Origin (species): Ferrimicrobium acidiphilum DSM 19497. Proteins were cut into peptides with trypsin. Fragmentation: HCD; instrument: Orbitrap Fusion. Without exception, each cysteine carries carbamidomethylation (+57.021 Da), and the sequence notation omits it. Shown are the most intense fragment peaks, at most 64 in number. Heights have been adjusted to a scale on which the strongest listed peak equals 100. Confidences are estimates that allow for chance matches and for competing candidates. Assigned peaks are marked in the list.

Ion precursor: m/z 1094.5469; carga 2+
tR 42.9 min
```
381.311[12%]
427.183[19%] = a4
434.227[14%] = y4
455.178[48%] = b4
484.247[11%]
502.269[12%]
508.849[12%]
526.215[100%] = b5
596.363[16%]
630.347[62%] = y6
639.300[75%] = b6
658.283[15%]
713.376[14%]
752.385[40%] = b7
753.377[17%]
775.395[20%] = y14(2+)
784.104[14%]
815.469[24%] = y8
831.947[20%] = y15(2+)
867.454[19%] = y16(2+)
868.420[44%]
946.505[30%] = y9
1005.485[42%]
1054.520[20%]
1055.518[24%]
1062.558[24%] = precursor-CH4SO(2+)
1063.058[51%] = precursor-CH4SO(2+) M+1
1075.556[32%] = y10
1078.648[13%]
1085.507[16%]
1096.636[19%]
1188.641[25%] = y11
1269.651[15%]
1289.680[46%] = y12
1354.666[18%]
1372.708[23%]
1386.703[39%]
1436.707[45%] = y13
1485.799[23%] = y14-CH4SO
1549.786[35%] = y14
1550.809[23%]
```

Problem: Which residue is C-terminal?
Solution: It is lysine (K).

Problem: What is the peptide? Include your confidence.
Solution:
1. (pyro)-QDDLALLM(ox)TLEMGKPVAESK - 99%

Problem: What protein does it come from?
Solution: Succinate-semialdehyde dehydrogenase [NADP(+)] GabD (gabD2, A0A0D8FTL2), residues 92 to 111.

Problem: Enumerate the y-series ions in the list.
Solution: y4, y6, y8, y9, y10, y11, y12, y13, y14, y15 and y16.

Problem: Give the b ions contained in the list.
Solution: b4, b5, b6 and b7.

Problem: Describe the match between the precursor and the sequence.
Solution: With a calculated m/z of 1094.5474, the error comes to -0.5 ppm.